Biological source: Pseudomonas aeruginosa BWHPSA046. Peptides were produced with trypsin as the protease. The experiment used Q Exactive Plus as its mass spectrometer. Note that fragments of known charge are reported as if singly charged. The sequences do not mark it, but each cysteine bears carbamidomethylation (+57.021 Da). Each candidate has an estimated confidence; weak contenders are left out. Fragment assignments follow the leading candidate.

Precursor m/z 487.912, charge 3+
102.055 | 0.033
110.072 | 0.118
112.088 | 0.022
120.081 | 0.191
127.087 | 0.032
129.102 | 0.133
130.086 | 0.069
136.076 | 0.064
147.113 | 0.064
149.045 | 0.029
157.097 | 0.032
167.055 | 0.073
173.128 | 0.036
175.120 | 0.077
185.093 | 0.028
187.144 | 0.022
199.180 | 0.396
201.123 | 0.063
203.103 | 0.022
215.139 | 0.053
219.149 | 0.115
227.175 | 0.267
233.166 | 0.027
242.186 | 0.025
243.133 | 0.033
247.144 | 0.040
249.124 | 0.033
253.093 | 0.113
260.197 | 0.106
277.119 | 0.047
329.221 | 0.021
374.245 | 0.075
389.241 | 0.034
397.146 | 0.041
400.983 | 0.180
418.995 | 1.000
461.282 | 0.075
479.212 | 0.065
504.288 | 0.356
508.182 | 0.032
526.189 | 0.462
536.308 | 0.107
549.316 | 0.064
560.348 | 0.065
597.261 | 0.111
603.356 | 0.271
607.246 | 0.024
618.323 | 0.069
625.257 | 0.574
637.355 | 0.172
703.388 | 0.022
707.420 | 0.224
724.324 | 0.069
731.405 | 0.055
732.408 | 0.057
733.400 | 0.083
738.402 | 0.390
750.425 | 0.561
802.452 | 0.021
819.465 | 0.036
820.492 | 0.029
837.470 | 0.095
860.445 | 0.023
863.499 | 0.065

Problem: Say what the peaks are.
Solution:
ion	m/z
Imm-E	102.055
Imm-H	110.072
Imm-F	120.081
y1-H2O	129.102
y1-NH3	130.086
y1	147.113
y2-H2O	242.186
b2	253.093
y2	260.197
y3	389.241
b4	397.146
internal-TTFE	479.212
b5-H2O	508.182
b5	526.189
y4	536.308
a6	597.261
b6-H2O	607.246
b6	625.257
y5	637.355
b7	724.324
y6	738.402
y7-H2O	819.465
y7	837.470

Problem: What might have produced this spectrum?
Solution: HDSGEVVTTFELK
P(correct): 0.99

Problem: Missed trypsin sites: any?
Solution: There are none.